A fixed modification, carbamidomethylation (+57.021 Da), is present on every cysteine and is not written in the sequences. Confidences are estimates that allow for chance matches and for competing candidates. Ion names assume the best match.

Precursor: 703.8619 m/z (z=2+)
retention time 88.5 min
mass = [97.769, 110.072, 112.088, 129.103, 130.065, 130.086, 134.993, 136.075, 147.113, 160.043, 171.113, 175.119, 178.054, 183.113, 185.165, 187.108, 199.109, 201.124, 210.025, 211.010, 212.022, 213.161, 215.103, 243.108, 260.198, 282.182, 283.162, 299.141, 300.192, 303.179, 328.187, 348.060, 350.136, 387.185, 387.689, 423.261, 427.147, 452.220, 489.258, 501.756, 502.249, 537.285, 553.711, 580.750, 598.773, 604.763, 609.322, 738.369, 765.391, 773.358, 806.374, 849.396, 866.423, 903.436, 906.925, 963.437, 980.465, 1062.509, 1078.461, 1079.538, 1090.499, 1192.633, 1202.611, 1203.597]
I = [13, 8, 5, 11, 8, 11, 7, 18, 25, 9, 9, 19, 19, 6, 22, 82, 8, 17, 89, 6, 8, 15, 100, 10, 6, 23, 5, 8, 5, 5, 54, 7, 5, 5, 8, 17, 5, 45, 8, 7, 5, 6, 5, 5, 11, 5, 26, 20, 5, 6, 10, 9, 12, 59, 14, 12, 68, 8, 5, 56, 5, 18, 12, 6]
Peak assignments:
129.103 → y1-H2O
130.086 → y1-NH3
136.075 → Imm-Y
147.113 → y1
185.165 → int(VI-CO)
187.108 → a2
213.161 → int(VI)
215.103 → b2
243.108 → int(NQ)
260.198 → y2
300.192 → a3
328.187 → b3
350.136 → int(GEY)
423.261 → y3
609.322 → y5
738.369 → y6
849.396 → y7-NH3
866.423 → y7
963.437 → y8-NH3
980.465 → y8
1062.509 → y9-NH3
1079.538 → y9
1192.633 → y10
Suggested sequence: DVIVNQEGEYIK
Probability: 0.99
Modified residues: none
Chemical formula: C62H99N15O22
Precursor mass error: +0.2 ppm
Cleavages seen: 9 of 11
Species: Mus musculus
Neutral mass: 1405.709 Da

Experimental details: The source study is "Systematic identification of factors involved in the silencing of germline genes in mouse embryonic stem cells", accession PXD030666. Taxonomy: Mus musculus. Recorded for this sample: material: embryonic stem cells; genotype: Usp7 knockout; treatment: anti-USP7 immunoprecipitation; extract: USP7 immunoprecipitate. Digestion: trypsin. What were the spectra measured on? Q Exactive Plus.